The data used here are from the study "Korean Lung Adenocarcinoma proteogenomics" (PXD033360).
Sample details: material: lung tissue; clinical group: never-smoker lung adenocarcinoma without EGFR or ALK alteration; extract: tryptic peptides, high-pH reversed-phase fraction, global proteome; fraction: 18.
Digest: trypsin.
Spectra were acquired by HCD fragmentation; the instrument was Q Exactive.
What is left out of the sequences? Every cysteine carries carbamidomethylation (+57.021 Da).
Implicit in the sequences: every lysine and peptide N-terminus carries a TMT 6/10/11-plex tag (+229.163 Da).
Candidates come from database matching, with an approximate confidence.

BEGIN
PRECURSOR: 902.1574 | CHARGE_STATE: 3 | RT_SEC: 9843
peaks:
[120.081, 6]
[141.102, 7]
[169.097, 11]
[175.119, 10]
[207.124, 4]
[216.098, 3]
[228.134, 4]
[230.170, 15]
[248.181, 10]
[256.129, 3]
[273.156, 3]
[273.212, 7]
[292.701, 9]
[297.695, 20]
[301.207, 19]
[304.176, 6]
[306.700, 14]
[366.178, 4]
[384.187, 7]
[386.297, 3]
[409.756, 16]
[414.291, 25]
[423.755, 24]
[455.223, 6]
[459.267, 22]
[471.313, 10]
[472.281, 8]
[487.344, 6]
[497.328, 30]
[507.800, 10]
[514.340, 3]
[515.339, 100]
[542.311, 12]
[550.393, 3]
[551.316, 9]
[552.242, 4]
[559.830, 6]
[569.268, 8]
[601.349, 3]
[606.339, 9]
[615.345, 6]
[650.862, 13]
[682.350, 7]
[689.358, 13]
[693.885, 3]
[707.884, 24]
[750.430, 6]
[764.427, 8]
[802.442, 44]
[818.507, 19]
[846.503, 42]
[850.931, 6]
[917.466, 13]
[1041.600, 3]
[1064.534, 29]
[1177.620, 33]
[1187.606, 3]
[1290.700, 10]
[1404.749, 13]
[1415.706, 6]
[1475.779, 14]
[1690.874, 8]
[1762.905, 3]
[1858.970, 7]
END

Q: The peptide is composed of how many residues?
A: Its length is 23 residues.

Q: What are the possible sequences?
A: AITPPHPASQANIIFDITEGNLR - 0.99

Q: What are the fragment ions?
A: y1 +R at 175.119 | y4 +GNL at 459.267 | y6 +TE at 689.358 | y7 +I at 802.442 | y8 +D at 917.466 | y9 +F at 1064.534 | y10 +I at 1177.620 | y11 +I at 1290.700 | y12 +N at 1404.749 | y13 +A at 1475.779 | y15 +SQ at 1690.874 | y17 +PA at 1858.970 | b1 +A at 301.207 | b2 +I at 414.291 | b3 +T at 515.339 | b6 +PPH at 846.503 | b6++ at 423.755 | b7++ +P at 472.281 | b8++ +A at 507.800 | b9++ +S at 551.316 | b10++ +Q at 615.345 | b11++ +A at 650.862 | b12++ +N at 707.884 | b13++ +I at 764.427 | b3-H2O at 497.328 | b9-H2O++ at 542.311 | b10-H2O++ at 606.339 | a1 at 273.212 | a2 at 386.297 | a3 at 487.344 | a6 at 818.507 | int(PA-CO) at 141.102 | int(PA) at 169.097 | int(SQ) at 216.098 | int(NI) at 228.134 | int(PAS) at 256.129 | int(PASQ) at 384.187 | int(PASQA) at 455.223 | int(PASQAN) at 569.268 | immonium F at 120.081 | cleaved tag at 230.170

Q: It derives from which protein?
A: Fibulin-1 (FBLN1, P23142), residues 620 to 642.